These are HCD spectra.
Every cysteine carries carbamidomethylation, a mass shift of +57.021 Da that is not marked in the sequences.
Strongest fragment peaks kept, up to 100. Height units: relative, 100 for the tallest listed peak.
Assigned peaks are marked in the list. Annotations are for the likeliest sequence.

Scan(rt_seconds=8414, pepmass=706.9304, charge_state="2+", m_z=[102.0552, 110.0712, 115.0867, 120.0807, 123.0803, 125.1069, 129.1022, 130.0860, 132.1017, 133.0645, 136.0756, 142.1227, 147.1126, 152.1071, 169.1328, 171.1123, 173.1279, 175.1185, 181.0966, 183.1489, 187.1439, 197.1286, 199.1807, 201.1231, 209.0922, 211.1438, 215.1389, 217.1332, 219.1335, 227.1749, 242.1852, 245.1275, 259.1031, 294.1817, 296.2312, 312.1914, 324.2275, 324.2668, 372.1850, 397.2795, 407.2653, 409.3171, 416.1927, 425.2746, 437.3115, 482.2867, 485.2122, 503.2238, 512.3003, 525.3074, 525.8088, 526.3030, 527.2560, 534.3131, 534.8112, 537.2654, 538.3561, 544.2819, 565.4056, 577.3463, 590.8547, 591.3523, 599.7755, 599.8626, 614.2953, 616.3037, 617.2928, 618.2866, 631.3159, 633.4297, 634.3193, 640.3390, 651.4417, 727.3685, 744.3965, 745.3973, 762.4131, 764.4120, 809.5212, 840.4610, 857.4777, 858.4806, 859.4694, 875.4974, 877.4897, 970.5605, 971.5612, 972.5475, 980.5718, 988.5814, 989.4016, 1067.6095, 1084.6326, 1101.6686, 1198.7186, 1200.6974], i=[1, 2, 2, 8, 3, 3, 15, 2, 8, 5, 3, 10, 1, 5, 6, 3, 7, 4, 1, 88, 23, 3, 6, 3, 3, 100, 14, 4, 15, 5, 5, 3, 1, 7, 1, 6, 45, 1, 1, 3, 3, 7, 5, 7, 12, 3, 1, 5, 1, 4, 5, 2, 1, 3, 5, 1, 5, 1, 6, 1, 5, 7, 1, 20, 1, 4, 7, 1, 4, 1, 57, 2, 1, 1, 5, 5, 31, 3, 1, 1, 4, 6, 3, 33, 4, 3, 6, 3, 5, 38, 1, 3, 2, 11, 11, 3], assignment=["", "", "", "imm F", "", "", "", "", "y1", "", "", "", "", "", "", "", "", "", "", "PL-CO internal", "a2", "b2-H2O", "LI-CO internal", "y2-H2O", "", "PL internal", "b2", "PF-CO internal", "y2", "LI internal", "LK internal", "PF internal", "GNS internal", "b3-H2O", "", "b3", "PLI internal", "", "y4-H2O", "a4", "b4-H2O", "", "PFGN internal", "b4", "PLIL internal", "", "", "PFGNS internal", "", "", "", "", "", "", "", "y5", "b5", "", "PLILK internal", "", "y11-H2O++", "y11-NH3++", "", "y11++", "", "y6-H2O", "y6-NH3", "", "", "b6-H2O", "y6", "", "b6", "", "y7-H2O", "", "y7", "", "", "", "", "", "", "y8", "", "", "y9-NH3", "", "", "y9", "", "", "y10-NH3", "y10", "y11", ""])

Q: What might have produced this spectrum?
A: LTPLILKPFGNSI (very high)

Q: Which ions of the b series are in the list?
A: b2, b3, b4, b5 and b6.